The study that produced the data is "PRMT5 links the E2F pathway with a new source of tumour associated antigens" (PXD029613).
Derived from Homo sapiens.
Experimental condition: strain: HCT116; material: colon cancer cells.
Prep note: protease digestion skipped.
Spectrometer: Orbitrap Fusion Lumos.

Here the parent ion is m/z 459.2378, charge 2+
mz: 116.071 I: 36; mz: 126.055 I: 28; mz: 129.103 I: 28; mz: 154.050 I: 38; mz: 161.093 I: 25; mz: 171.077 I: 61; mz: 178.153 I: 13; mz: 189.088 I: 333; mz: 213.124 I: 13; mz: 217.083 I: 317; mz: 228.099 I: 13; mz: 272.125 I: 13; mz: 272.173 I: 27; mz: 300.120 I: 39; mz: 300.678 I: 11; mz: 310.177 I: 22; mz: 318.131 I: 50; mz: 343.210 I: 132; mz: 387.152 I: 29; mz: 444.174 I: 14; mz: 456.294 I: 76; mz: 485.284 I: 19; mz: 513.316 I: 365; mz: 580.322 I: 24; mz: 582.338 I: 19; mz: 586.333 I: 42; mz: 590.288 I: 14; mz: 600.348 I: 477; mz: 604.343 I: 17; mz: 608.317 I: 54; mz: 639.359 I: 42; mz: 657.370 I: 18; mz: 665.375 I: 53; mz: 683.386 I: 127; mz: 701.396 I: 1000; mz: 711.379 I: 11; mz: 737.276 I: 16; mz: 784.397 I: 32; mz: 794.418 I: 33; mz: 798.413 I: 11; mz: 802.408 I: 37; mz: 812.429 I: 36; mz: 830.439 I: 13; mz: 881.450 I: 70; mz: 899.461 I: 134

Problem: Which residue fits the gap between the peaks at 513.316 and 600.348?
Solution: Difference 87.032, in line with serine (S) (residue mass 87.032).

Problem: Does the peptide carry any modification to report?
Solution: No, nothing to report.

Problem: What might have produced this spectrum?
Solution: SETSGIARP (0.99)

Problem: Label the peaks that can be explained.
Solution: y1 116.071; a2 189.088; b2 217.083; y2 272.173; b3-18 300.120; y6^2 300.678; b3 318.131; y3 343.210; b4-18 387.152; b5-18 444.174; y4 456.294; y5 513.316; y6-18 582.338; y6 600.348; y7-18 683.386; y7 701.396; b8-18 784.397; b8 802.408; y8-18 812.429; y8 830.439

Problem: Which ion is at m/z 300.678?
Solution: Identity of m/z 300.678: y6^2 - the last 6 residues (SGIARP), charge 2+.

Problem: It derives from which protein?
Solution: Microtubule-associated protein 4 (MAP4, P27816), residues 663 to 671.